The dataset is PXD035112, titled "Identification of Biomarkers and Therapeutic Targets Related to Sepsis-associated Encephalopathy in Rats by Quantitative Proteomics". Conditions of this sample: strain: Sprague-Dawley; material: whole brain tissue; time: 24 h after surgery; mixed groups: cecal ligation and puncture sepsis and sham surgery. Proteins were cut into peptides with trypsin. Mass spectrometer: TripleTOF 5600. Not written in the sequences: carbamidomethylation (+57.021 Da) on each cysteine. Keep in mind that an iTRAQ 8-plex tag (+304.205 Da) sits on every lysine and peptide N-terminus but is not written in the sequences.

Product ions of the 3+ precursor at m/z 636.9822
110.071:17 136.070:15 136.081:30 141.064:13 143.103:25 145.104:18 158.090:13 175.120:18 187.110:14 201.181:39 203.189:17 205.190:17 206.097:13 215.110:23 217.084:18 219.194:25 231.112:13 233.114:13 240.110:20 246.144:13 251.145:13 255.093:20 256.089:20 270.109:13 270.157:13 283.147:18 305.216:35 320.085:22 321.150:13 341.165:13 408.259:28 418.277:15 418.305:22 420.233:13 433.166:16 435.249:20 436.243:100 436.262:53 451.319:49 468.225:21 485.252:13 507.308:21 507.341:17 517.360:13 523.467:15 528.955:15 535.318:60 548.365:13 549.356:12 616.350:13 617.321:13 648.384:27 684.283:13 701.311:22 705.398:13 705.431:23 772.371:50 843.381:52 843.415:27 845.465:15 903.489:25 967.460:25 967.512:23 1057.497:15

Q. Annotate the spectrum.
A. y1-NH3 = 158.090 | y1 = 175.120 | tag ion = 305.216 | y2-NH3 = 321.150 | a1 = 408.259 | y3-NH3 = 468.225 | y3 = 485.252 | b2 = 535.318 | y5 = 701.311 | b4 = 705.431 | y6 = 772.371 | y7 = 843.415 | b6-CH4SO = 903.489 | y9 = 1057.497

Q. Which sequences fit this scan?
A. MVIGM(+15.99)DVAASEFYR
Posterior probability: 99%

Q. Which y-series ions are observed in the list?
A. y1, y3, y5, y6, y7 and y9.

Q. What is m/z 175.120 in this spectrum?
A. m/z 175.120 is labelled y1, which refers to the last residue (R), charge 1+.

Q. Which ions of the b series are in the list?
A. b2 and b4.

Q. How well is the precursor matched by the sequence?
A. The expected m/z is 636.9882, making the error -9.4 ppm.